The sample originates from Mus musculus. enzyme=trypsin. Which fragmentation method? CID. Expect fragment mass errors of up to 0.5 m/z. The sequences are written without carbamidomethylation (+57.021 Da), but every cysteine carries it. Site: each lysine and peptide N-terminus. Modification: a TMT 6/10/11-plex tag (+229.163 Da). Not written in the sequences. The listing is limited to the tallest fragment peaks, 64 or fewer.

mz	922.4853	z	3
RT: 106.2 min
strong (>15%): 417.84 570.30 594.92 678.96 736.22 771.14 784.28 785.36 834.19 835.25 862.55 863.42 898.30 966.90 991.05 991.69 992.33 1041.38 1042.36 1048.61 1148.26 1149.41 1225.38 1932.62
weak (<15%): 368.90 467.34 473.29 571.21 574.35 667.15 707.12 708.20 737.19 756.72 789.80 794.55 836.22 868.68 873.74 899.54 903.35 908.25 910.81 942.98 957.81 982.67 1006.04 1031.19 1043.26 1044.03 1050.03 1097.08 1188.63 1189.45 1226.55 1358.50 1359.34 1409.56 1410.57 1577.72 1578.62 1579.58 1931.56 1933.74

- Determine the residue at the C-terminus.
  Lysine (K)

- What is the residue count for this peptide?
  Residues: 23.

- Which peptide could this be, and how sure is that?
  VSSAPIPCPSPSPAPSAVPS[+79.9663]PPK
ID confidence: 99%
Also possible: none

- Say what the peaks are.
  y5-98^2 or y4^2 (368.90) | y5^2 (417.84) | y6^2 (467.34) | y2 (473.29) | y3 (570.30) | y3 iso1 (571.21) | b4 (574.35) | y9^2 (594.92) | y11^2 (678.96) | y5-98 (736.22) | y13^2 (771.14) | b6 (784.28) | b14^2 (789.80) | y5 (834.19) | y5 iso1 (835.25) | y15^2 (862.55) | b18^2 (966.90) | y17^2 (991.69) | b19-18^2 (1006.04) | b8 (1041.38) | b8 iso1 (1042.36) | b20-98^2 (1050.03) | y9 (1188.63) | y9 iso1 (1189.45) | b10 (1225.38) | b10 iso1 (1226.55) | b12 (1409.56) | b14 (1577.72)

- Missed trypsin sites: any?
  No, none.

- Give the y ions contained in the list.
  y2, y3, y5, y6, y9, y11, y13, y15 and y17.